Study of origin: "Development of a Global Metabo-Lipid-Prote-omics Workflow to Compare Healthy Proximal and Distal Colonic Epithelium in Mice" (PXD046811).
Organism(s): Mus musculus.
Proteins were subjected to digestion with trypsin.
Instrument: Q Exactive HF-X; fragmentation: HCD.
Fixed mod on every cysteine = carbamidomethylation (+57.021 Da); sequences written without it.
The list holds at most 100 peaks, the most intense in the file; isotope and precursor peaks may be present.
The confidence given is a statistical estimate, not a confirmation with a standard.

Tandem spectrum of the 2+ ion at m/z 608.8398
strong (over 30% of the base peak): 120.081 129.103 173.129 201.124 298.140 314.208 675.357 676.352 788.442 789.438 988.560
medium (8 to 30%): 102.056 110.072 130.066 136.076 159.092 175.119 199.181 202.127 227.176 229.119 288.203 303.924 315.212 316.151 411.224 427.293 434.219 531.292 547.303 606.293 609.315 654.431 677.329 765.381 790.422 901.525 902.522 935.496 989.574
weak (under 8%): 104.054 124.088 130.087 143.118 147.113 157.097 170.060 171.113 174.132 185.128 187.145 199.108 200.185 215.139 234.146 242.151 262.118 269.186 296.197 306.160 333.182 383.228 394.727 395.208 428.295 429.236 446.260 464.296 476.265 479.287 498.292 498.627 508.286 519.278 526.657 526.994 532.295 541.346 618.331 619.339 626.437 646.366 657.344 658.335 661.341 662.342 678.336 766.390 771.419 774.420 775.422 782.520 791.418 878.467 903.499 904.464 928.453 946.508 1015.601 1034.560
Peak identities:
m/z 175.119: y1 +R
m/z 306.160: y2 +M
m/z 434.219: y3 +Q
m/z 547.303: y4 +I
m/z 675.357: y5 +Q
m/z 788.442: y6 +L
m/z 394.727: y6^2
m/z 901.525: y7 +L
m/z 988.560: y8 +S
m/z 229.119: b2 +DL
m/z 316.151: b3 +S
m/z 429.236: b4 +L
m/z 658.335: y5-17
m/z 771.419: y6-17
m/z 298.140: b3-18
m/z 411.224: b4-18
m/z 201.124: a2
m/z 199.181: int LL-28
m/z 227.176: int LL
m/z 242.151: int LQ
m/z 296.197: int LSL-18
m/z 314.208: int LSL
m/z 427.293: int LSLL
m/z 104.054: M immonium
m/z 200.185: int LL-28 M+1
m/z 202.127: a2 M+1
m/z 315.212: int LSL M+1
m/z 789.438: y6 M+1
Leading candidate: DLSLLQIQMR, probability 99%
Chemical formula: C52H93N15O16S
Monoisotopic mass: 1215.6645 Da
Explained intensity: 49%
Residues the ladder does not order: D1-L2